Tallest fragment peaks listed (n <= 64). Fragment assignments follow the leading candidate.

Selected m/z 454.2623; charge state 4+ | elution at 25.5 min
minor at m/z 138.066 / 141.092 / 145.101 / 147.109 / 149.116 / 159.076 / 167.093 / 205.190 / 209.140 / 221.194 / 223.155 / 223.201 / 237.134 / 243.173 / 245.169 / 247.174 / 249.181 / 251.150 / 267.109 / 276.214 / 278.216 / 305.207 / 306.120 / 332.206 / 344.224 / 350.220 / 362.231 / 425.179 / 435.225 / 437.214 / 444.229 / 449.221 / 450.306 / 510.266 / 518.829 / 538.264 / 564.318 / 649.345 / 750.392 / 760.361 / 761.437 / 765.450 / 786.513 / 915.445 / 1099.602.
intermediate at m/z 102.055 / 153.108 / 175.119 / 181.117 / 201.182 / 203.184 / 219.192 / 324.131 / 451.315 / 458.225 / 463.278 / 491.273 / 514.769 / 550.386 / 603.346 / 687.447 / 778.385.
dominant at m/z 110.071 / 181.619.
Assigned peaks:
- 451.32: y1
- 550.39: y2
- 687.45: y3
- 344.22: y3++
- 786.51: y4
- 450.31: y5++
- 518.83: y6++
- 491.27: b1
- 649.35: b3
- 778.39: b4
- 915.45: b5
- 458.23: b5++
- 514.77: b6++
- 603.35: y8-NH3++
- 449.22: b5-H2O++
- 463.28: a1
- 750.39: a4
- 159.08: internal TG
- 209.14: internal VH-CO
- 223.16: internal HL-CO
- 237.13: internal VH
- 251.15: internal HL
- 267.11: internal EH
- 306.12: internal GEH-H2O
- 324.13: internal GEH
- 350.22: internal HLV
- 425.18: internal TGEH
- 437.21: internal GEHL
- 102.06: imm(E)
- 110.07: imm(H)
Match: [iTRAQ8plex]-E[Carbamidomethyl]TGEHLVHVK[iTRAQ8plex]
Confidence: high
Other candidates: none found
Formula: C66[13C]14H132N22[15N]2O23 | Calculated monoisotopic mass: 1813.0308 Da | Precursor mass error: -5.9 ppm | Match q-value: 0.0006 | Observed mass: 1813.020 Da

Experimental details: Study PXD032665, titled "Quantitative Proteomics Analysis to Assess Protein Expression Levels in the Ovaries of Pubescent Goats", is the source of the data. Sample source (organism): Capra hircus. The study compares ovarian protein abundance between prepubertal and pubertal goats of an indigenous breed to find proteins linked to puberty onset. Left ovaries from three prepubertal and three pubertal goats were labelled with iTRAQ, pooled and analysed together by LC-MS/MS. Recorded for this sample: strain: Anhui white goat; material: ovary; itraq mix: prepubertal and pubertal ovaries. Protein digestion was performed with trypsin. Data were collected on Q Exactive HF.